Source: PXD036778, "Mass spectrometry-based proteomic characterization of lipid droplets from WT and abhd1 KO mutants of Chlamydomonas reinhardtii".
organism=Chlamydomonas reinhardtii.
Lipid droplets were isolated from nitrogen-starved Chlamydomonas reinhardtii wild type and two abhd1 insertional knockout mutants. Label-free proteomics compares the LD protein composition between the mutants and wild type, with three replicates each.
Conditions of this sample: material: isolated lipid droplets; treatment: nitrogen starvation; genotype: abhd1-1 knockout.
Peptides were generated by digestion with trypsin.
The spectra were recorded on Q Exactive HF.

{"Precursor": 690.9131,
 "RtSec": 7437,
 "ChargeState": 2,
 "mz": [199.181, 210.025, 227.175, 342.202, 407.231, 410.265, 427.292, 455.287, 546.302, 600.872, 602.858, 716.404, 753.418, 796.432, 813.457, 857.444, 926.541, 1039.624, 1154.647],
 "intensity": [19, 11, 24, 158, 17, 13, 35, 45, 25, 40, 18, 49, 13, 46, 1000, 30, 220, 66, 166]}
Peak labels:
y6: 546.302
y8 +GI: 716.404
y9 +P: 813.457
y9 2+: 407.231
y10 +L: 926.541
y11 +I: 1039.624
y12 +D: 1154.647
b2 +IL: 227.175
b3 +D: 342.202
b4 +I: 455.287
y9-NH3: 796.432
a2: 199.181
a4: 427.292
Assignment: ILDILPGISGGVAR (prob. 90%)
Modified residues: none; Calculated mass: 1379.8136 Da; Explained intensity: 94%; Bond coverage: 6 of 13; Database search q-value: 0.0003